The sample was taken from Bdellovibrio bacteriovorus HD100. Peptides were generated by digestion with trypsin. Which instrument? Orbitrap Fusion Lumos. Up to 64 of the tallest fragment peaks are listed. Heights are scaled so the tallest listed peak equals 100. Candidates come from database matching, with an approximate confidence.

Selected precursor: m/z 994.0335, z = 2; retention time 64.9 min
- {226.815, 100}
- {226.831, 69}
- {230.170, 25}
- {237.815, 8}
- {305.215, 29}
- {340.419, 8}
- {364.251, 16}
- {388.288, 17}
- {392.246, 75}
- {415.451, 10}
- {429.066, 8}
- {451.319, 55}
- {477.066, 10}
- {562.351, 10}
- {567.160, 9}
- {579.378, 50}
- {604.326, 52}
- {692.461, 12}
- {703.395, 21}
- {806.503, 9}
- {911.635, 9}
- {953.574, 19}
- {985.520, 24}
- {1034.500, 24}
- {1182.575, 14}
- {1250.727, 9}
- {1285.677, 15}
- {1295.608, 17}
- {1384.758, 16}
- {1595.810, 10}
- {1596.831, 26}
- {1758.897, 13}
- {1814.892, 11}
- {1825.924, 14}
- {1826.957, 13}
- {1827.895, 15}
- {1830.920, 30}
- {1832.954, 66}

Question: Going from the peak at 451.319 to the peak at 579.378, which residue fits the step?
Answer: Observed 128.059, residue mass 128.059, matched to glutamine (Q).

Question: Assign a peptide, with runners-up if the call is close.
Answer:
1) [TMTpro]-SPDVSEDFNIQK[TMTpro] | very strong, 99%

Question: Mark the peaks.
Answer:
451.32	y1
579.38	y2
692.46	y3
806.50	y4
953.57	y5
1595.81	y11
392.25	b1
604.33	b3
703.40	b4
1034.50	b7
1295.61	b9
562.35	y2-NH3
364.25	a1
985.52	precursor-NH3(2+)
305.22	intact tag